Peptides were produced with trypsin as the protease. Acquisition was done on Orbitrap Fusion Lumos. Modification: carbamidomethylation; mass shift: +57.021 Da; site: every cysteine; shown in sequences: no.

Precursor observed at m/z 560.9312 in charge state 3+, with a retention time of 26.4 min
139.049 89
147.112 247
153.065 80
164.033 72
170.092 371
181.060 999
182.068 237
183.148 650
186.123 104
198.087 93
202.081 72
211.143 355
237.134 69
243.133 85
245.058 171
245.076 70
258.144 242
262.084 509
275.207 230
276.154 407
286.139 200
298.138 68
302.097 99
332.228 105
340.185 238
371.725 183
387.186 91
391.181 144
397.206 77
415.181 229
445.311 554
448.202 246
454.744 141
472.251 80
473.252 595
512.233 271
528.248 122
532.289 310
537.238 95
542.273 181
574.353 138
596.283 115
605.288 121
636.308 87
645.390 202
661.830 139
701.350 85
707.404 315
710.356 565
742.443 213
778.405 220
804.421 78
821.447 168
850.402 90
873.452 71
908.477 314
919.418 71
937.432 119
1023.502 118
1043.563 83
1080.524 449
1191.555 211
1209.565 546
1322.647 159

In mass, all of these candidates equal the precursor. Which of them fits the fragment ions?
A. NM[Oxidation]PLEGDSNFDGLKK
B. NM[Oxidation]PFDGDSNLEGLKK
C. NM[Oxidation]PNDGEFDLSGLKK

Select A (NM[Oxidation]PLEGDSNFDGLKK). b and y ions with a match: 15 for A, 8 for B and 7 for C.

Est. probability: 99%
Ion assignments: 147.112 y1, 275.207 y2, 445.311 y4, 707.404 y6, 821.447 y7, 908.477 y8, 454.744 y8²⁺, 1023.502 y9, 1080.524 y10, 1209.565 y11, 605.288 y11²⁺, 1322.647 y12, 661.830 y12²⁺, 710.356 y13²⁺, 262.084 b2, 804.421 y7-NH3, 1191.555 y11-H2O, 596.283 y11-H2O²⁺, 701.350 y13-H2O²⁺, 198.087 b2-CH4SO, 245.058 b2-NH3, 286.139 internal DGL, 302.097 internal EGD, 340.185 internal PLE, 397.206 internal PLEG, 415.181 internal LEGD, 512.233 internal PLEGD
Apparently also in the isolation window: DNGIHVVDSPAEIGKK (3+), giving 332.228 y3, 537.238 b5, 574.353 y5, 636.308 b6, 645.390 y6, 742.443 y7, 850.402 b8, 937.432 b9, 1043.563 y10